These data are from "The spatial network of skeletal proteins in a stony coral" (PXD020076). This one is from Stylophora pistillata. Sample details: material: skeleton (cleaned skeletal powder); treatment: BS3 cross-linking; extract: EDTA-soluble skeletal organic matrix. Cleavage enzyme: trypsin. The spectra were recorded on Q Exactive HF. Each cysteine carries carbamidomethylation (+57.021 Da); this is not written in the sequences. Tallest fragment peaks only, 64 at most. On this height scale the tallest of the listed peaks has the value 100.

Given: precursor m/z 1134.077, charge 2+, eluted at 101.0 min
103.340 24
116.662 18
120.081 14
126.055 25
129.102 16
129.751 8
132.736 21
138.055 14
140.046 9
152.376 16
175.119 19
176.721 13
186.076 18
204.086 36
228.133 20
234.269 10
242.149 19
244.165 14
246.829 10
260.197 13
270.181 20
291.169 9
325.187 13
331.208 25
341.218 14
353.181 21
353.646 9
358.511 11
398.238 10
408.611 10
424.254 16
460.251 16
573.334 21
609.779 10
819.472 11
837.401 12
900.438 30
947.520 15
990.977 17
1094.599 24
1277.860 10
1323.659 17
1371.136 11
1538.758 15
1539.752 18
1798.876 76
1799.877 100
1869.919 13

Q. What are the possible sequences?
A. GLVQAPYSQNDFQFVIEGVR - very strong

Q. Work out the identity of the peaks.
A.
* 1799.877 = y15 M+1
* 1798.876 = y15
* 331.208 = y3
* 1094.599 = y9
* 573.334 = y5
* 270.181 = b3
* 175.119 = y1
* 1539.752 = y13 M+1
* 990.977 = y17-NH3++
* 1323.659 = y11
* 460.251 = y4
* 947.520 = y8
* 1538.758 = y13
* 120.081 = imm F
* 341.218 = internal LVQ
* 1869.919 = y16
* 819.472 = y7
* 398.238 = b4

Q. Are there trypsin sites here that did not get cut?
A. No, none.

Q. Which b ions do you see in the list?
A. b3 and b4.